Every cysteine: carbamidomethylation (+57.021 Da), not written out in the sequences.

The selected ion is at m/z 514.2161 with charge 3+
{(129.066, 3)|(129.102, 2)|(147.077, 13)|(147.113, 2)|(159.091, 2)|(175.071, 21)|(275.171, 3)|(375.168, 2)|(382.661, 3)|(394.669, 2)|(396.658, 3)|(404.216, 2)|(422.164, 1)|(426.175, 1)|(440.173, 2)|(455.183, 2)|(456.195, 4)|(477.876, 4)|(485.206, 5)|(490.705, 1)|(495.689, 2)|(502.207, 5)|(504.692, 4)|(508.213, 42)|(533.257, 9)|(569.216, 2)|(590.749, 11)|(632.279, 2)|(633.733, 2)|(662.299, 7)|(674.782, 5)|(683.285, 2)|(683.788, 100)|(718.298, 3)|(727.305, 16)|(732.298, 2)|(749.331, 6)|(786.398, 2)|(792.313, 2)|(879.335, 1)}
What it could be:
1) SSWRDCSEEEQK - almost certain
Modified residues: only the fixed ones
Precursor mass error: +0.3 ppm
Intensity explained: 92%
Bond coverage: 10 of 11
Neutral mass: 1539.626 Da
Order not shown by the fragments: R4-D5
Annotated peaks:
129.102	y(1)-H2O
147.077	a(2)
147.113	y(1)
159.091	imm(W)
175.071	b(2)
275.171	y(2)
375.168	y(6)++
396.658	b(6)++
404.216	y(3)
440.173	b(7)++
455.183	y(7)++
456.195	y(10)+++
485.206	y(11)+++
495.689	b(8)-H2O++
504.692	b(8)++
508.213	precursor-H2O+++
533.257	y(4)
569.216	b(9)++
590.749	y(9)++
632.279	b(5)
633.733	b(10)++
662.299	y(5)
674.782	y(10)-H2O++
683.788	y(10)++
718.298	y(11)-H2O++
727.305	y(11)++
732.298	y(6)-NH3
749.331	y(6)
792.313	b(6)
879.335	b(7)

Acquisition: Experimental condition: run type: standard. The technique used to fragment the peptides was HCD. Material: synthetic peptides.